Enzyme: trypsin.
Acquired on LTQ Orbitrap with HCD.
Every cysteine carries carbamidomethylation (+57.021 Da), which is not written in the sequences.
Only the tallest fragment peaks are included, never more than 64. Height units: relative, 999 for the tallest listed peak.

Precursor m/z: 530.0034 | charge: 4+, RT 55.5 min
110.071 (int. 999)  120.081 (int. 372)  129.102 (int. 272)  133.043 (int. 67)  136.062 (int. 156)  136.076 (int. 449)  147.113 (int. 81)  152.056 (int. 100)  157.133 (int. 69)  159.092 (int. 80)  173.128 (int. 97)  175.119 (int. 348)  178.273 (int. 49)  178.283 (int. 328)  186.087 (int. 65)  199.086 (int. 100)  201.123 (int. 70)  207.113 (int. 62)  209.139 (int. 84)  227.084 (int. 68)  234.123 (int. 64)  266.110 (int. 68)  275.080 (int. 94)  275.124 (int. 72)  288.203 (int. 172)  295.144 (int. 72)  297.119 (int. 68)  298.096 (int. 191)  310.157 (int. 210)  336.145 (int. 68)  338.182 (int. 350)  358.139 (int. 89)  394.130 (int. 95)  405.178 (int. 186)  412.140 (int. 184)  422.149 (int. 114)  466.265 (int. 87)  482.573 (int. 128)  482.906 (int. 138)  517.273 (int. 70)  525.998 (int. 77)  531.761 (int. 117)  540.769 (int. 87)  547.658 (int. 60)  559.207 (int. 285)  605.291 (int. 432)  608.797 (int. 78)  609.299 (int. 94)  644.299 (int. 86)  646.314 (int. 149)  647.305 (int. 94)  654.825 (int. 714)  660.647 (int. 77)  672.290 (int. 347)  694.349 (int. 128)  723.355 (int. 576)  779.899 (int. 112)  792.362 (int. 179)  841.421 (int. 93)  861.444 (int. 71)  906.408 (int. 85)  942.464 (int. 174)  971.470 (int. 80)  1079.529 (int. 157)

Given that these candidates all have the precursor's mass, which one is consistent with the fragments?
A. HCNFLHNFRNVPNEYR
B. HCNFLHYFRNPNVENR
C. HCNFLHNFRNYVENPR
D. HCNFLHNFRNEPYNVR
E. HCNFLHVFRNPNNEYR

HCNFLHVFRNPNNEYR, option E. For the b and y ions, the match counts are 12 for A, 12 for B, 11 for C, 11 for D and 16 for E.

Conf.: 99%
Annotated peaks:
110.071,imm H
120.081,imm F
133.043,imm C(cam)
136.076,imm Y
175.119,y1
275.080,int(CN)
298.096,b2
338.182,y2
394.130,b3-H2O
405.178,b6++
412.140,b3
422.149,int(CNF)
482.573,y11+++
482.906,y11+++ isotope
531.761,y8++
559.207,b4
605.291,y9++
644.299,a5
646.314,y10-NH3++
654.825,y10++
660.647,y15+++
672.290,b5
723.355,y11++
779.899,y12++
792.362,y6
906.408,y7